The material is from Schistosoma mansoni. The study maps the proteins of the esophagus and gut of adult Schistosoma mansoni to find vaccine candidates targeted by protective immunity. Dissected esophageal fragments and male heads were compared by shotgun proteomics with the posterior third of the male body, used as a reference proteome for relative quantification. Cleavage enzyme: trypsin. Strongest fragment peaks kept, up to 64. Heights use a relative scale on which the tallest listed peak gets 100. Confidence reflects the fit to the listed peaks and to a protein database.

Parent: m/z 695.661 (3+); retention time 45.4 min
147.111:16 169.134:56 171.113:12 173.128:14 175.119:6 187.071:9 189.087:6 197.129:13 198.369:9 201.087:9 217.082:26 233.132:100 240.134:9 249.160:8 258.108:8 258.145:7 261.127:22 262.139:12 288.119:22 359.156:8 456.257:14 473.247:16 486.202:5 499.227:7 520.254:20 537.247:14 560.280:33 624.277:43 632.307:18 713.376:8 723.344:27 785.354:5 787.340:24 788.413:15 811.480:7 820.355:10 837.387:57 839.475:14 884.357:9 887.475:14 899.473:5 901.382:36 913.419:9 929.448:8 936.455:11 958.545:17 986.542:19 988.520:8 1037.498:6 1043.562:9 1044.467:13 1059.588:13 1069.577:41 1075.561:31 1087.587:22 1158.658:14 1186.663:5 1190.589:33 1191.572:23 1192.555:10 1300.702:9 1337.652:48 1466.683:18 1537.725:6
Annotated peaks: y1+ +K = 147.111, y2+ +D = 262.139, y5+ +PC[+57.0215]I = 632.307, y6+ +R = 788.413, y7+ +V = 887.475, y8+ +T = 988.520, y9+ +S = 1075.561, y10+ +D = 1190.589, y11+ +F = 1337.652, y12+ +E = 1466.683, y13+ +A = 1537.725, b2+ +M[+15.9949]I = 261.127, b2-CH4SO+ = 197.129, a2+ = 233.132, int DAA = 258.108, int TDA = 288.119, int TDAA = 359.156, int PC[+57.0215]ID = 486.202
Proposed peptides: {"M[+15.9949]ITDAAEFDSTVRPC[+57.0215]IDK": "firm"}
Theoretical neutral mass: 2083.9554 Da
Matched intensity: 34%
Bonds covered: 12 of 17
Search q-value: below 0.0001
From protein: Serine/threonine-protein phosphatase 4 regulatory subunit 4-like (A0A5K4F325)
Organism: Schistosoma mansoni
Observed mass: 2083.961 Da